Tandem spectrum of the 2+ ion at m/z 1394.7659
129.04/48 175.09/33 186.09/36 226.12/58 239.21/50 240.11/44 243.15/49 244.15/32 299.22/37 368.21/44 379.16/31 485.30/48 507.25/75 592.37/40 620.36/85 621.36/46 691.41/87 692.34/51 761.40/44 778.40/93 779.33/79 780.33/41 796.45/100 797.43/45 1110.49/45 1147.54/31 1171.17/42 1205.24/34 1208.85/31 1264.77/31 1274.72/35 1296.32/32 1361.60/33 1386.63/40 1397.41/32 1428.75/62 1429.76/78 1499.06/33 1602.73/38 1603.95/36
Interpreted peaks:
m/z 175.09: y1 +R
m/z 1428.75: y14
m/z 379.16: b4
m/z 507.25: b5 +Q
m/z 620.36: b6 +L
m/z 691.41: b7 +A
m/z 778.40: b8 +S
m/z 761.40: b8-NH3
m/z 592.37: a6
m/z 621.36: b6 M+1
m/z 692.34: b7 M+1
Top candidate: GLAHQLASPGLTTLPEASDVGSITLALR, very likely, 90%
Elemental formula: C122H206N34O40
Precursor error: +1.5 ppm
Explained intensity: 34%
Cleavages seen: 7 of 27
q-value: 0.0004
Protein's organism: Homo sapiens
Observed mass: 2787.517 Da
Order taken from the database: G1-H4, P9-L14, P15-L27

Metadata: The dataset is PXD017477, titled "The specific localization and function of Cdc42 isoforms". The origin of the sample is Homo sapiens. Sample conditions: strain: HEK; material: cell lysate; extract: GFP-Trap immunoprecipitation, on-bead trypsin/LysC digest; time: 2 days after transfection. Proteins were proteolysed with trypsin. Spectra were recorded on Orbitrap Fusion using HCD fragmentation. Low-resolution MS/MS; allow 0.5 m/z on fragment masses.